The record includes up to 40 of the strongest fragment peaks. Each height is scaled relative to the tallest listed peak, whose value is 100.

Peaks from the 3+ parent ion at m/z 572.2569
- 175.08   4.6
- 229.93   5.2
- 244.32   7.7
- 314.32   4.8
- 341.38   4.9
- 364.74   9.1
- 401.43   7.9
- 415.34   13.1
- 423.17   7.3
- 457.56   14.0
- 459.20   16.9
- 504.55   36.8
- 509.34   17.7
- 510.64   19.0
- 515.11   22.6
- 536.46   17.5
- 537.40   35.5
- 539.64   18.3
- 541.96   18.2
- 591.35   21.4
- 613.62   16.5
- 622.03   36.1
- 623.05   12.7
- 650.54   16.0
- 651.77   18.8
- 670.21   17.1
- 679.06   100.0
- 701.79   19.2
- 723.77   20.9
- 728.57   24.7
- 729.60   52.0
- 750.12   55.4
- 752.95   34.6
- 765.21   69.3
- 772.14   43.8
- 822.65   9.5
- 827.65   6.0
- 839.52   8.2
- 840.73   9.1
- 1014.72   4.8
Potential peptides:
- ADATNVNN[Deamidated]WHWTER, probability 0.50
- ADATNVN[Deamidated]NWHWTER, probability 0.35
- ADATN[Deamidated]VNNWHWTER, probability 0.10
These differ only in where the modification sits.
Protein match: Activator of 90 kDa heat shock protein ATPase homolog 1 (AHSA1, O95433)
Location: 17-30
Measured neutral mass: 1713.749 Da
Peak labels for the leading candidate:
679.06,y10^2+
765.21,y12^2+
729.60,y11^2+
622.03,y9^2+
728.57,y5
515.11,y7^2+
591.35,y4
510.64,y12^3+
822.65,y13^2+
364.74,y5^2+
401.43,b8^2+
229.93,a3
175.08,y1

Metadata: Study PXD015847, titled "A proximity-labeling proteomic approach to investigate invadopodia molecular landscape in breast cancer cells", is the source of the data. The sample under study is from Homo sapiens. Conditions of this sample: strain: MDA-MB-231; material: cells; extract: avidin pulldown of biotinylated proteins. The protease used was trypsin. For these measurements the instrument was LTQ Orbitrap Velos. Expect fragment mass errors of up to 0.5 m/z.